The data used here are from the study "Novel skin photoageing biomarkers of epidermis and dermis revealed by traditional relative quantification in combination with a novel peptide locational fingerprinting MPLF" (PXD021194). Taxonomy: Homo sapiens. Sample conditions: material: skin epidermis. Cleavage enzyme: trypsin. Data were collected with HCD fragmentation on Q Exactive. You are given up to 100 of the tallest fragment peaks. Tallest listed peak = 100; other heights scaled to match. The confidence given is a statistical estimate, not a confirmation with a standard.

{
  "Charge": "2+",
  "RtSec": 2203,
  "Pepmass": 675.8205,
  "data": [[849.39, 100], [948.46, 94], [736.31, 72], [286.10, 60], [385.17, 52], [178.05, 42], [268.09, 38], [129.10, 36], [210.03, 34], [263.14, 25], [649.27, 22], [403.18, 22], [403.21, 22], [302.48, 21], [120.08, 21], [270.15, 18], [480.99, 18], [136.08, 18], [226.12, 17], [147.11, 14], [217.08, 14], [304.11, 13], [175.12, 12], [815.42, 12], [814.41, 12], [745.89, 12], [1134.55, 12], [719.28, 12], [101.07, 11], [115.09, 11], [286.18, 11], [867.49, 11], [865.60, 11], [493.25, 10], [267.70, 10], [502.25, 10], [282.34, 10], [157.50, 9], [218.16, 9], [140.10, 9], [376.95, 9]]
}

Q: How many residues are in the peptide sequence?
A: It contains 12 residues.

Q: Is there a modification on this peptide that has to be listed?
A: No, none.

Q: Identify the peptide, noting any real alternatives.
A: DTSVVLSMDNNR 99%

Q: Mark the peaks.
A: 175.12 (y1+), 217.08 (b2+), 286.10 (b3-H2O+), 286.18 (internal SVV), 304.11 (b3+), 385.17 (b4-H2O+), 403.18 (b4+), 403.21 (y3+), 502.25 (b5+), 649.27 (y5+), 719.28 (y6-NH3+), 736.31 (y6+), 849.39 (y7+), 948.46 (y8+), 1134.55 (y10+)

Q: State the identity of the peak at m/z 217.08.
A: m/z 217.08, ion b2+, the first 2 residues (DT), charge 1+.